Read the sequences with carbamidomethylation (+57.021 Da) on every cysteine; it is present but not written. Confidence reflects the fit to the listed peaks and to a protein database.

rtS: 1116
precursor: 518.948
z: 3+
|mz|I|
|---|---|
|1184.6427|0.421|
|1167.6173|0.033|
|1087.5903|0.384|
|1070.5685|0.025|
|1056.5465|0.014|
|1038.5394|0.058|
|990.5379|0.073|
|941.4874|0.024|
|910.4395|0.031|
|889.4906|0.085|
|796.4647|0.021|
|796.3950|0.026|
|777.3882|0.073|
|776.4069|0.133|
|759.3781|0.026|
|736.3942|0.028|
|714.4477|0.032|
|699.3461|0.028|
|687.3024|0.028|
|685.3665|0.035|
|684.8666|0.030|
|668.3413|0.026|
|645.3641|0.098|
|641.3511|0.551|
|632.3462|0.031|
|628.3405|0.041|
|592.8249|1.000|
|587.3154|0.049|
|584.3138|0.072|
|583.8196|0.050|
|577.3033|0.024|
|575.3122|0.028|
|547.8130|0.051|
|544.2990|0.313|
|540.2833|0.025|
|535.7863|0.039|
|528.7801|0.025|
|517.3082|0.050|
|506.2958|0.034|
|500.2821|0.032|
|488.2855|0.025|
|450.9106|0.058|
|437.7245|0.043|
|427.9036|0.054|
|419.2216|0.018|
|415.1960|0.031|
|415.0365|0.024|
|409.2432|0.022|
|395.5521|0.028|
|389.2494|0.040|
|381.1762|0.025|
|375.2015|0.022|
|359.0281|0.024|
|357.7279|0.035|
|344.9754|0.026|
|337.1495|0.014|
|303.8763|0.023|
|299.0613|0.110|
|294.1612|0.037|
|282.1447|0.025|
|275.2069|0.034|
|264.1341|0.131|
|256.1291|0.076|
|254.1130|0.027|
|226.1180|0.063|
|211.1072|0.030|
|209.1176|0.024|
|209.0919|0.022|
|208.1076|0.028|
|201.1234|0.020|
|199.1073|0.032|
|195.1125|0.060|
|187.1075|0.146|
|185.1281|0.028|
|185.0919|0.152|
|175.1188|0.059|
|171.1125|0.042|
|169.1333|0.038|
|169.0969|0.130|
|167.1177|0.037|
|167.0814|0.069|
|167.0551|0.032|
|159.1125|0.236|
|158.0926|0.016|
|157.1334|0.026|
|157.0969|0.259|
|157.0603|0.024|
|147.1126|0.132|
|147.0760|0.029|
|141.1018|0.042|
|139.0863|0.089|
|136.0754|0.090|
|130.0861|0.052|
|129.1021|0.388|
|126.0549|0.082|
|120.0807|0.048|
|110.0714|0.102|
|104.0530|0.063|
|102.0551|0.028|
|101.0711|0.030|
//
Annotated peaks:
147.1126: y1 +K
275.2069: y2 +K
389.2494: y3 +N
517.3082: y4 +Q
645.3641: y5 +Q
776.4069: y6 +M
889.4906: y7 +I
990.5379: y8 +T
1087.5903: y9 +P
544.2990: y9++
1184.6427: y10 +P
592.8249: y10++
641.3511: y11++ +P
427.9036: y11+++
684.8666: y12++ +S
187.1075: b2 +VS
129.1021: y1-H2O
130.0861: y1-NH3
500.2821: y4-NH3
628.3405: y5-NH3
759.3781: y6-NH3
1070.5685: y9-NH3
535.7863: y9-NH3++
1167.6173: y10-NH3
583.8196: y10-H2O++
584.3138: y10-NH3++
632.3462: y11-H2O++
169.0969: b2-H2O
256.1291: b3-H2O
159.1125: a2
157.0969: int(SP-CO)
167.0814: int(SP-H2O)
167.1177: int(PP-CO)
171.1125: int(PT-CO)
185.0919: int(SP)
195.1125: int(PP)
199.1073: int(PT)
264.1341: int(SPP-H2O)
282.1447: int(SPP)
409.2432: int(PPTI)
506.2958: int(PPPTI)
540.2833: int(PPTIM)
668.3413: int(PPTIMQ)
699.3461: int(PTIMQQ)
101.0711: Q immonium
104.0530: M immonium
685.3665: y12++ isotope
Interpretation: VSSPPPTIMQQNKK
Probability: 0.99
Close rivals: nothing close
PTMs: none | Elemental formula: C67H115N19O21S | Theoretical neutral mass: 1553.8236 Da | Intensity explained: 75% | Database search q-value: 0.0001 | Source protein: Tensin-1 (TNS1, Q9HBL0) | Species: Homo sapiens | Stretches of unproven order: V1-S2

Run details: Sample organism: Homo sapiens. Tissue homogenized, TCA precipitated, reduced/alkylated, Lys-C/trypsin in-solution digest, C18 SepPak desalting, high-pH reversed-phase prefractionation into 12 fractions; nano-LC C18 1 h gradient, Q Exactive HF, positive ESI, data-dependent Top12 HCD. Experimental condition: material: right atrium biopsy; clinical group: mitral valve regurgitation; fraction: 3. Proteins were cut into peptides with trypsin. Spectra were acquired by HCD fragmentation.